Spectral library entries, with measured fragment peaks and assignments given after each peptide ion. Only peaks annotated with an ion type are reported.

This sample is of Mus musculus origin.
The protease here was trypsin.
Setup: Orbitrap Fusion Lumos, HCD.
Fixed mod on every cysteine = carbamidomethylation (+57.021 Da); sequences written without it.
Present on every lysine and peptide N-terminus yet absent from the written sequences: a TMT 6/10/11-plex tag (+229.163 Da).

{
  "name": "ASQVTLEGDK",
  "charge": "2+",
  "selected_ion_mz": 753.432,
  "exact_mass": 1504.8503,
  "ions": [[216.098, 44, "internal-SQ"], [230.170, 999, "cleaved tag"], [273.212, 211, "a1"], [301.207, 261, "b1"], [360.244, 85, "a2"], [370.229, 27, "b2-H2O"], [376.275, 679, "y1"], [388.239, 213, "b2"], [488.303, 215, "a3"], [491.303, 70, "y2"], [498.287, 64, "b3-H2O"], [516.298, 512, "b3"], [548.324, 358, "y3"], [587.371, 147, "a4"], [615.366, 357, "b4"], [659.355, 23, "y4-H2O"], [677.366, 228, "y4"], [688.418, 46, "a5"], [698.406, 72, "b5-H2O"], [716.413, 335, "b5"], [744.428, 66, "precursor-H2O^2"], [790.449, 162, "y5"], [801.501, 35, "a6"], [811.486, 58, "b6-H2O"], [829.497, 157, "b6"], [873.485, 34, "y6-H2O"], [891.497, 365, "y6"], [930.543, 33, "a7"], [958.539, 220, "b7"], [990.565, 131, "y7"], [1015.561, 47, "b8"], [1112.577, 24, "b9-H2O"], [1118.626, 33, "y8"], [1130.588, 249, "b9"], [1205.657, 134, "y9"]]
}
Posterior probability: 0.99

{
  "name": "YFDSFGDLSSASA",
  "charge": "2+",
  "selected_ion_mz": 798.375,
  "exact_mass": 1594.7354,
  "ions": [[120.081, 125, "Imm-F"], [159.076, 74, "y2-H2O"], [177.087, 85, "y2"], [201.123, 67, "internal-LS"], [205.097, 60, "internal-FG"], [230.113, 35, "y3-H2O"], [230.170, 406, "cleaved tag"], [320.124, 39, "internal-FGD"], [365.238, 50, "a1"], [393.233, 122, "b1"], [540.301, 110, "b2"], [655.329, 458, "b3"], [724.349, 169, "b4-H2O"], [742.360, 434, "b4"], [861.431, 81, "a5"], [871.417, 33, "b5-H2O"], [889.427, 126, "b5"], [946.447, 109, "b6"], [1061.477, 999, "b7"], [1174.564, 52, "b8"]]
}
Posterior probability: 0.99